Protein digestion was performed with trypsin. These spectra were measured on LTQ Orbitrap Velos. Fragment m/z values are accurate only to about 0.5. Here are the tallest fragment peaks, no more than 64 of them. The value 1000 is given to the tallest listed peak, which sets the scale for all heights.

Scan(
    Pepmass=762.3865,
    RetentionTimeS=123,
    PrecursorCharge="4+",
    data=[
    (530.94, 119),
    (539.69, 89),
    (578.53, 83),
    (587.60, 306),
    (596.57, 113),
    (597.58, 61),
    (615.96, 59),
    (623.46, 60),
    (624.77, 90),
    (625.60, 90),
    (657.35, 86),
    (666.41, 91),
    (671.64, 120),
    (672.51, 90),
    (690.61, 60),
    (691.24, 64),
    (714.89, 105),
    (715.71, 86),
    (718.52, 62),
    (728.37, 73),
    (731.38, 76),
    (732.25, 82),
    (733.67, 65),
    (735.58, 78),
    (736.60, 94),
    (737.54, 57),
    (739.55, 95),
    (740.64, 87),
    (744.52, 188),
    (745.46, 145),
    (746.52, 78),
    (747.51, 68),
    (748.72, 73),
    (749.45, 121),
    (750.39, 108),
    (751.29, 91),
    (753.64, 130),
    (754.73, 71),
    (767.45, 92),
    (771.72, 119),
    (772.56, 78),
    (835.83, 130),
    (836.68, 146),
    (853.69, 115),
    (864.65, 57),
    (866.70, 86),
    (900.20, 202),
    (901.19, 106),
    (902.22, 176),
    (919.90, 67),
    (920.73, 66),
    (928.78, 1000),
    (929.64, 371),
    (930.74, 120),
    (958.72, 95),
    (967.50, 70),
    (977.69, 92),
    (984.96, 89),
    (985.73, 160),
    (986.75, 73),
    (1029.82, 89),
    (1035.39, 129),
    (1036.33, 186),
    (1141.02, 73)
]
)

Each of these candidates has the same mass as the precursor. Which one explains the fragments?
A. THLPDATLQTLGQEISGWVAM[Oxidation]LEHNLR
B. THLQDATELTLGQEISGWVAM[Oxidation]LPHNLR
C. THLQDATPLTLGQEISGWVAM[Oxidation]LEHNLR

C fits best. Matching b and y ions: 20 for A, 7 for B and 22 for C.

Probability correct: 0.98
Fragment ions: 771.72 y13^2+; 835.83 y14^2+; 900.20 y15^2+; 928.78 y16^2+; 984.96 y17^2+; 1035.39 y18^2+; 666.41 b6; 767.45 b7; 977.69 b9; 596.57 b11^2+; 753.64 b14^2+; 853.69 b16^2+; 749.45 b7-H2O